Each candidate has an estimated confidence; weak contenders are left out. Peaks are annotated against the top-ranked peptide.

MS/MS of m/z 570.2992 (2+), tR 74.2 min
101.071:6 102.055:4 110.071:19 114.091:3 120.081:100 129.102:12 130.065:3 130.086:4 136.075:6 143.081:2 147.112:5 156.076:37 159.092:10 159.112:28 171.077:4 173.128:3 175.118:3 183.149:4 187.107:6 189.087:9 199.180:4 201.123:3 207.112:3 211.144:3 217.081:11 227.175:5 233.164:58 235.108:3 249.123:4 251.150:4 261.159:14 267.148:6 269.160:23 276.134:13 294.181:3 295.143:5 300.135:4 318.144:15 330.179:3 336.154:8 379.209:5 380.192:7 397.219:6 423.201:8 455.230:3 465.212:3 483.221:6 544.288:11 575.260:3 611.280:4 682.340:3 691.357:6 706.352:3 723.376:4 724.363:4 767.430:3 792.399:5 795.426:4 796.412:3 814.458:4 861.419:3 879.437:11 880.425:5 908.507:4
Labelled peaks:
156.08,y1
269.16,y2
397.22,y3
544.29,y4
691.36,y5
792.40,y6
879.44,y7
261.16,b2
251.15,y2-H2O
379.21,y3-H2O
380.19,y3-NH3
861.42,y7-H2O
330.18,b3-H2O
233.16,a2
171.08,int ST-H2O
189.09,int ST
207.11,int FS-CO
235.11,int FS
249.12,int TF
267.15,int FF-CO
276.13,int FQ
295.14,int FF
318.14,int FST-H2O
336.15,int FST
423.20,int FFQ
483.22,int FSTF
101.07,imm(Q)
110.07,imm(H)
120.08,imm(F)
Leading candidate: IFSTFFQLH
Match confidence: very strong
Modifications: none
Formula: C57H78N12O13
Calculated mass: 1138.5811 Da
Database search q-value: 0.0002
Taxon: Drosophila melanogaster
Measured neutral mass: 1138.584 Da

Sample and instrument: Origin (species): Drosophila melanogaster. The digestion used trypsin. The peptide ions were fragmented by HCD; the mass spectrometer was Q Exactive.